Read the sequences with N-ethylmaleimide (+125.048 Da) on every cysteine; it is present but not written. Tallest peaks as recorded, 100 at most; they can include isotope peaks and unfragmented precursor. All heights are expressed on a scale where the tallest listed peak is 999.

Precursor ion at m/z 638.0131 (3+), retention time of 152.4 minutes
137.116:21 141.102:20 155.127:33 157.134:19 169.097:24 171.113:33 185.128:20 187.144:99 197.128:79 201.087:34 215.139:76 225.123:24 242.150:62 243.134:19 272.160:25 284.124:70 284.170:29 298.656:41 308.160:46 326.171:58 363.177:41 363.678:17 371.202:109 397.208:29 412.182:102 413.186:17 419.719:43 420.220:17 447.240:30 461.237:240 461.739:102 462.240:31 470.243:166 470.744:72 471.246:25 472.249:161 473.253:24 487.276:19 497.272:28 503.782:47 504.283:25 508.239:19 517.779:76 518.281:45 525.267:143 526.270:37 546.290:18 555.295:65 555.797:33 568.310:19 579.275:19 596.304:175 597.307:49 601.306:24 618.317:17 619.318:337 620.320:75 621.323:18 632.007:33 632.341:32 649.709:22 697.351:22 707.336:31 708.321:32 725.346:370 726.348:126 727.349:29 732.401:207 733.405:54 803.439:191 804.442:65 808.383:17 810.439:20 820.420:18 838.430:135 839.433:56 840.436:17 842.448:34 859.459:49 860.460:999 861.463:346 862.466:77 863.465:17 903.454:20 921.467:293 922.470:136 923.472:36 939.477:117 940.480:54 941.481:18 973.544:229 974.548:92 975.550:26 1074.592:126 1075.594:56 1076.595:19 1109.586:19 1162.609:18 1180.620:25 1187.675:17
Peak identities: 155.13 y1 +K[+8.0142], 284.17 y2 +E, 371.20 y3 +S, 472.25 y4 +T, 619.32 y5 +F, 732.40 y6 +I, 803.44 y7 +A, 860.46 y8 +G, 973.54 y9 +L, 487.28 y9++, 1074.59 y10 +T, 1187.68 y11 +L, 169.10 b2 +PA, 284.12 b3 +D, 412.18 b4 +Q, 525.27 b5 +L, 596.30 b6 +A, 725.35 b7 +E, 838.43 b8 +L, 939.48 b9 +T, 1109.59 b11 +LG, 1180.62 b12 +A, 137.12 y1-H2O, 601.31 y5-H2O, 842.45 y8-H2O, 508.24 b5-NH3, 579.28 b6-NH3, 707.34 b7-H2O, 708.32 b7-NH3, 820.42 b8-H2O, 921.47 b9-H2O, 1162.61 b12-H2O, 141.10 a2, 497.27 a5, 568.31 a6, 697.35 a7, 810.44 a8, 632.01 prec-H2O+++, 157.13 int(LA-CO), 171.11 int(LG), 185.13 int(LA), 187.14 int(LT-CO), 197.13 int(LT-H2O), 201.09 int(AE), 215.14 int(LT), 225.12 int(EL-H2O), 242.15 int(QL), 243.13 int(EL), 272.16 int(TLG), 413.19 b4 13C, 473.25 y4 13C, 526.27 b5 13C, 597.31 b6 13C, 620.32 y5 13C, 621.32 y5 13C2, 632.34 prec-H2O+++ 13C, 726.35 b7 13C, 727.35 b7 13C2, 733.41 y6 13C, 804.44 y7 13C, 839.43 b8 13C, 840.44 b8 13C2, 861.46 y8 13C, 862.47 y8 13C2, 863.47 y8 13C3, 922.47 b9-H2O 13C, 923.47 b9-H2O 13C2, 940.48 b9 13C, 941.48 b9 13C2, 974.55 y9 13C, 975.55 y9 13C2, 1075.59 y10 13C, 1076.60 y10 13C2
Putative peptide: PADQLAELTLGAIFTSEK[+8.0142] (firm, 99%)
Modifications: a heavy SILAC label on K18
Formula: C79[13C]6H138N18[15N]2O29
Share of listed intensity explained: 82%
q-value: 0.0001
Protein: Asparagine--tRNA ligase, cytoplasmic (AsnRS, Q9V434)
Species: Drosophila melanogaster
Measured neutral mass: 1911.017 Da
Order not shown by the fragments: P1-A2

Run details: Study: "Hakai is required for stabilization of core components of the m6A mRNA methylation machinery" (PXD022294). Origin (species): Drosophila melanogaster. The sample: strain: S2R+; material: cells; silac mix: Hakai knockdown (heavy) vs lacZ control knockdown (light), forward. Proteins were cut into peptides with trypsin. Run on Q Exactive Plus, fragmented with HCD.